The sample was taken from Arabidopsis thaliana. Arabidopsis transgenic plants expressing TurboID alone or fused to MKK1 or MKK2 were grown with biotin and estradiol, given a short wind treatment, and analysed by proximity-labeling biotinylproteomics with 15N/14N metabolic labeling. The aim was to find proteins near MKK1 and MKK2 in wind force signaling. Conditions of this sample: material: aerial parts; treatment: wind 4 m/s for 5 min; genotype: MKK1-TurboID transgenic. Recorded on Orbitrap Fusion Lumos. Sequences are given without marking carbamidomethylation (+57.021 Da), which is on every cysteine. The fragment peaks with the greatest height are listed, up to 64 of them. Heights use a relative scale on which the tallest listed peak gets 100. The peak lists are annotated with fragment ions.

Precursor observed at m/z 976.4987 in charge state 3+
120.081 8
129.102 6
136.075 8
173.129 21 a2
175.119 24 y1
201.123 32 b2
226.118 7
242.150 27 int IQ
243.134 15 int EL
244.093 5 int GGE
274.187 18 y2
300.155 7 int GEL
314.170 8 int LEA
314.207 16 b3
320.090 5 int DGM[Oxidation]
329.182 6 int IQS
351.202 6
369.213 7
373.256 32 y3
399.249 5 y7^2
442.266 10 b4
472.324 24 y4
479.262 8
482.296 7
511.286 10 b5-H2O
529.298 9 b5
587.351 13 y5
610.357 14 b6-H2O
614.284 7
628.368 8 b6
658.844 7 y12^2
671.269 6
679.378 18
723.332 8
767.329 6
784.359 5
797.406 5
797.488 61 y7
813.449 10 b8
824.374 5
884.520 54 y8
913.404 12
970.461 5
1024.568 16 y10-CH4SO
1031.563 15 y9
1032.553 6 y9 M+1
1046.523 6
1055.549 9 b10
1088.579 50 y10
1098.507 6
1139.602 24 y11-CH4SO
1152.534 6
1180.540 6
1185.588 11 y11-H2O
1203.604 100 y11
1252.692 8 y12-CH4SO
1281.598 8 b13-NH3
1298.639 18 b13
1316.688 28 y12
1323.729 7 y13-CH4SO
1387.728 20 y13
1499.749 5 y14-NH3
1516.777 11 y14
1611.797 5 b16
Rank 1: SIIQSVNANQGGELEAIDGM[Oxidation]SPLDVVVR (99%)
Chemical formula: C123H207N35O45S | Error: +1.3 ppm | Share of listed intensity explained: 83% | Backbone bonds with an ion: 21 of 27 | From protein: Nuclear pore complex protein NUP62 (NUP62, Q8L7F7) | Protein's organism: Arabidopsis thaliana | Neutral mass: 2926.474 Da